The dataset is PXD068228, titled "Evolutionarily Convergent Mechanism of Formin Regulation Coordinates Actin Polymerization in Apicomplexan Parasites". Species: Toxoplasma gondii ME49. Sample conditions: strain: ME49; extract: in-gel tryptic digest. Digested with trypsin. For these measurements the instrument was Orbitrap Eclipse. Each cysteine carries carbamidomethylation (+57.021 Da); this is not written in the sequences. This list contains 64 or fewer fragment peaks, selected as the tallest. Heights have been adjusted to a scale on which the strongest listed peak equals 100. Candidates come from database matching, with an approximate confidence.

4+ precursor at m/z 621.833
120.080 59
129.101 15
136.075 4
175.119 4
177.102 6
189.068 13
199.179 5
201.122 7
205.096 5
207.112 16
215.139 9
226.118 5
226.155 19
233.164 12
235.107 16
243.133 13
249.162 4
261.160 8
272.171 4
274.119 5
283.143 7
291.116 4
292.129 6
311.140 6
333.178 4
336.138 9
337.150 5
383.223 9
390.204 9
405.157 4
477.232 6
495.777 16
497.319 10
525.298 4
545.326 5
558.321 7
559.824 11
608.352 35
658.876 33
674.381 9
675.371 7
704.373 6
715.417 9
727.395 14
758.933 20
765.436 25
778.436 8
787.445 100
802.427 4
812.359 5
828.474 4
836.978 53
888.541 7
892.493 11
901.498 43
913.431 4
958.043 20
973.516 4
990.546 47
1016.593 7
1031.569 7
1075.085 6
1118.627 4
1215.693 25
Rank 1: MGFSFLEVGSITPKPQPGNPKPR (almost certain, 99%)
Chemical formula: C113H178N30O31S
Calculated monoisotopic mass: 2483.2995 Da
Explained intensity: 86%
Cleavages seen: 17 of 22
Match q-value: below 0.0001
Precursor neutral mass: 2483.303 Da
Fragment assignments: 787.45 = y15++, 120.08 = immonium F, 836.98 = y16++, 990.55 = y9, 901.50 = y17++, 608.35 = y11++, 658.88 = y12++, 1215.69 = y11, 765.44 = y7, 758.93 = y14++, 958.04 = y18++, 226.16 = int. PK, 235.11 = int. FS, 495.78 = y9++, 207.11 = int. FS-CO, 189.07 = b2, 243.13 = int. LE, 233.16 = int. FL-CO, 892.49 = y17-H2O++, 559.82 = y10++, 497.32 = y4, 336.14 = b3, 715.42 = y13++, 383.22 = y7++, 215.14 = int. IT, 390.20 = int. FLE, 261.16 = int. FL, 778.44 = y15-H2O++, 558.32 = y16+++, 201.12 = int. SI, 1031.57 = y19++, 177.10 = int. GF-CO, 477.23 = int. SFLE, 292.13 = int. GFS, 1075.09 = y20++, 226.12 = int. PQ, 205.10 = int. GF, 812.36 = b7, 274.12 = int. GFS-H2O, 405.16 = b4-H2O, 973.52 = y9-NH3, 175.12 = y1, 525.30 = y15+++, 249.16 = y4++, 272.17 = y2